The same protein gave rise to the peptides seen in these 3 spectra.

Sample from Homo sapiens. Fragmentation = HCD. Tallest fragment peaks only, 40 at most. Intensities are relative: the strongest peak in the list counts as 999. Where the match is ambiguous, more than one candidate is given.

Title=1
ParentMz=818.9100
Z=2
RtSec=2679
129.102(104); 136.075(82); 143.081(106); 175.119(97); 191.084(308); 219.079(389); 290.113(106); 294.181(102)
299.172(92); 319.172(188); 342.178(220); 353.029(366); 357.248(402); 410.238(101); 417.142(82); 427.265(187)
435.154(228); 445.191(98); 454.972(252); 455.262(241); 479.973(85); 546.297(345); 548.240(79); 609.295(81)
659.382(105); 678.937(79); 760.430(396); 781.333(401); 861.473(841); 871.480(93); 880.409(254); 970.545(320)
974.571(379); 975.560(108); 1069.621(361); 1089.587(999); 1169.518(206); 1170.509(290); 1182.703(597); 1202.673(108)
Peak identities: y1 at 175.119, a2 at 191.084, b2 at 219.079, y3 at 319.172, b4-H2O at 417.142, b4 at 435.154, internal TDID at 445.191, y5 at 546.297, b5 at 548.240, y6 at 659.382, y7 at 760.430, y8 at 861.473, y10 at 1089.587, y11 at 1202.673
Best hit: SMTDIDLTTLNISGR
Confidence: firm

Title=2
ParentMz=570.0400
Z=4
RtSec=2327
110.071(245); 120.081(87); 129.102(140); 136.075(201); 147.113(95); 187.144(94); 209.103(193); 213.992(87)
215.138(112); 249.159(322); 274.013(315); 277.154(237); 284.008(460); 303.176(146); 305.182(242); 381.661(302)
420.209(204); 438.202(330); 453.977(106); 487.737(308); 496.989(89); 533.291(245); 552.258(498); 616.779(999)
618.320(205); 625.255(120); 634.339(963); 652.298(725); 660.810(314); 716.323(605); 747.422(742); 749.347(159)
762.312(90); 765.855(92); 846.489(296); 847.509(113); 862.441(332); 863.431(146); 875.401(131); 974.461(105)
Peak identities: H immonium at 110.071, y1-H2O at 129.102, y1 at 147.113, internal IT-CO at 187.144, b2 at 209.103, internal IT at 215.138, y3 at 305.182, b7 2+ at 381.661, y4 at 420.209, b8 2+ at 438.202, b9 2+ at 487.737, y5 at 533.291, b10 2+ at 552.258, b11 2+ at 616.779, y17 3+ at 618.320, b6 at 625.255, y6 at 634.339, b12 2+ at 652.298, b13 2+ at 716.323, y7 at 747.422, b7 at 762.312, b14 2+ at 765.855, y8 at 846.489, b8 at 875.401, b9 at 974.461
Best hit: HAESEAHLVEEAQVITLDGTK
Confidence: firm

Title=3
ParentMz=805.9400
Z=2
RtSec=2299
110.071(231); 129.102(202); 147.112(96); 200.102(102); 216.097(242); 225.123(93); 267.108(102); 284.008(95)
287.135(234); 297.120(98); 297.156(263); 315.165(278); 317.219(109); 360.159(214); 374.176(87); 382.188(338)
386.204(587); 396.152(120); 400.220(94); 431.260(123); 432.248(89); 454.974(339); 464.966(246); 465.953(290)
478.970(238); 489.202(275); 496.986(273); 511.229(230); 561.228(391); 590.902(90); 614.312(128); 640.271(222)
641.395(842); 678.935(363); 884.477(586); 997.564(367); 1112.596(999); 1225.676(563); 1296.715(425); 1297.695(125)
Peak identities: y1-H2O at 129.102, y1 at 147.112, internal QA at 200.102, internal SQ at 216.097, internal SQA at 287.135, b3-H2O at 297.156, b3 at 315.165, b4 at 386.204, internal SQAI at 400.220, y4 at 431.260, b6 at 614.312, y6 at 641.395, y8 at 884.477, y9 at 997.564, y10 at 1112.596, y11 at 1225.676, y12 at 1296.715
Best hit: VSQAIDINEPIGNLK
Confidence: firm

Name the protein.
GA-binding protein alpha chain (GABPA, Q06546).

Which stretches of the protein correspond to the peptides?
VSQAIDINEPIGNLK (38-52), HAESEAHLVEEAQVITLDGTK (130-150), SMTDIDLTTLNISGR (206-220).

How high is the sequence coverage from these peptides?
The coverage comes to 51 of 454 residues, or 11%.